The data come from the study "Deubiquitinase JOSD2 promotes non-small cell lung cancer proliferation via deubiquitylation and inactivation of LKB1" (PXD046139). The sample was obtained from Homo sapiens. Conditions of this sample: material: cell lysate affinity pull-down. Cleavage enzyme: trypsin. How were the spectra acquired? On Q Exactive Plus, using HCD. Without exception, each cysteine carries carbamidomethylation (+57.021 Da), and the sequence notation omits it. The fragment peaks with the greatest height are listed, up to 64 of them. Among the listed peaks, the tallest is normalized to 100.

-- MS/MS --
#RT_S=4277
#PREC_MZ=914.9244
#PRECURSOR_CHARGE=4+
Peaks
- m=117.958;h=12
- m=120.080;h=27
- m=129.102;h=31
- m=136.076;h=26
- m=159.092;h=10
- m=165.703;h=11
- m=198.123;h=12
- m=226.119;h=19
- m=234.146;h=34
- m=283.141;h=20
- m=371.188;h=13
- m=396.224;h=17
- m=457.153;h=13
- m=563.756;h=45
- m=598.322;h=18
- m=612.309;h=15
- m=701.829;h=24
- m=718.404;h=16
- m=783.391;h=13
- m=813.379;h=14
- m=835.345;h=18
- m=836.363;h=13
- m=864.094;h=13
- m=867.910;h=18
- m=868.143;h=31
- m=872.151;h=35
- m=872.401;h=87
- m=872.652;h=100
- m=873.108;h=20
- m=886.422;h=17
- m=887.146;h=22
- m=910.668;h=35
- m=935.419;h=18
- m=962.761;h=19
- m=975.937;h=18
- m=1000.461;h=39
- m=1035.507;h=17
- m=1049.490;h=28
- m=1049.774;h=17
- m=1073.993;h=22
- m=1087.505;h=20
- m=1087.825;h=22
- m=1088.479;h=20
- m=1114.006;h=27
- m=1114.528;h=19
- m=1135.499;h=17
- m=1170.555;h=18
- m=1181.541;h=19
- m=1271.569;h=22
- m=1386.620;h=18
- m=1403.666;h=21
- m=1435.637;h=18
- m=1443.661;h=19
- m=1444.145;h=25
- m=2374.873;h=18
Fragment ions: 234.146 is y2 | 835.345 is y7 | 563.756 is y9(2+) | 935.419 is y15(2+) | 1049.490 is y17(2+) | 1114.006 is y18(2+) | 1170.555 is y19(2+) | 1271.569 is y21(2+) | 1386.620 is y23(2+) | 1444.145 is y24(2+) | 1087.825 is y27(3+) | 872.401 is y29(4+) | 396.224 is b4 | 129.102 is y1-18 | 1435.637 is y24-17(2+) | 910.668 is p-17(4+) | 283.141 is internal GPQ | 120.080 is immonium F | 136.076 is immonium Y | 872.652 is y29(4+) M+1
Proposed sequence: LGPQNFIDETSDIEN[Deamidated]LLKEEEDYKEENNDSK
P(correct): 0.85
Formula: C155H238N38O64 | Precursor error: +4.0 ppm | Matched intensity: 50% | Bond coverage: 12 of 30 | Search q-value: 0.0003 | Protein: Ribosome biogenesis protein BMS1 homolog (BMS1, Q14692) | Position in protein: 629-659 | Order not fixed by the main ion series: L1-G2, P3-Q4, N5-I7, E9-T10, S11-D12, N15-L16, L17-D22, Y23-K24, E25-D29, S30-K31